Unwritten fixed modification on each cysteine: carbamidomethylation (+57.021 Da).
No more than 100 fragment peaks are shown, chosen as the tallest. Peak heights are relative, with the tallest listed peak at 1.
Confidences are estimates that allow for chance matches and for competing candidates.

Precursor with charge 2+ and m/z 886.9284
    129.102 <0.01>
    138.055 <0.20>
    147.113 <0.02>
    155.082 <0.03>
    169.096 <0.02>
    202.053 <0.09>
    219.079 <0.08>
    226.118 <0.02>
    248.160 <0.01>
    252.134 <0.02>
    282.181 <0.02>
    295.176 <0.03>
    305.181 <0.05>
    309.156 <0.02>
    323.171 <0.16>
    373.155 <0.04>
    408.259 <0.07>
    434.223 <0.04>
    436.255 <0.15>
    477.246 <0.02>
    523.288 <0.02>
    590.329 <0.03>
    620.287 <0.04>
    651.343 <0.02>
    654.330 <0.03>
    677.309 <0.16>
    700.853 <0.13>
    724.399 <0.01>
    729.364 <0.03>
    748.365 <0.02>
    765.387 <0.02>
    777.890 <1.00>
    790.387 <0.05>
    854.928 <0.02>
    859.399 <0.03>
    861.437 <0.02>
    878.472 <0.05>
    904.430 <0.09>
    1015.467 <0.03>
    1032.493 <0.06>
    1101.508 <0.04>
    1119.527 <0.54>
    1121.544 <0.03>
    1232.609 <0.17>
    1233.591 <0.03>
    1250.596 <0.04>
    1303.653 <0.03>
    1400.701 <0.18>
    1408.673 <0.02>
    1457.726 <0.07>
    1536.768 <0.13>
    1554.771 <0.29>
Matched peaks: [(147.113, "y1 +K"), (248.160, "y2 +T"), (305.181, "y3 +G"), (434.223, "y4 +E"), (620.287, "y6 +GE"), (677.309, "y7 +G"), (790.387, "y8 +I"), (904.430, "y9 +N"), (1032.493, "y10 +Q"), (1119.527, "y11 +S"), (1232.609, "y12 +I"), (1303.653, "y13 +A"), (1400.701, "y14 +P"), (700.853, "y14 2+"), (1457.726, "y15 +G"), (729.364, "y15 2+"), (1554.771, "y16 +P"), (777.890, "y16 2+"), (219.079, "b2 +AM(ox)"), (373.155, "b4 +PG"), (654.330, "b7 +PAI"), (129.102, "y1-H2O"), (1015.467, "y10-NH3"), (1101.508, "y11-H2O"), (1536.768, "y16-H2O"), (155.082, "b2-CH4SO"), (252.134, "b3-CH4SO"), (309.156, "b4-CH4SO"), (477.246, "b6-CH4SO"), (590.329, "b7-CH4SO"), (854.928, "p-CH4SO 2+"), (169.096, "internal-PA"), (226.118, "internal-GPA"), (282.181, "internal-PAI"), (323.171, "internal-PGPA"), (436.255, "internal-PGPAI"), (523.288, "internal-PGPAIS")]
Hits:
1. AM(ox)PGPAISQNIGGEEGTK [firm]
Formula: C73H121N21O28S
Backbone bonds with an ion: 15 of 17
Source protein: Conidiation-specific protein 6 (SMACR_05208, A0A8S8ZSI3)
Order not fixed by the main ion series: A1-M2, G13-E14

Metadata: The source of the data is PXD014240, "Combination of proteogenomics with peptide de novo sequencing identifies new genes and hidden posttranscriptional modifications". The sample was sourced from Sordaria macrospora. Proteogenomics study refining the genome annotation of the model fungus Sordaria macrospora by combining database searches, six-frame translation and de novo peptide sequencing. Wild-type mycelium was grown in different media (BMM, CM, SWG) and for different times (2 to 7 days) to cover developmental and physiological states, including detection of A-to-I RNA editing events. The sample: strain: R19027 (wild type); genotype: wild type; genome: PRJNA391581; material: mycelium; time: 7 days; medium: BMM liquid medium; method: trypsin digestion, pH 8. The enzyme used for digestion was trypsin.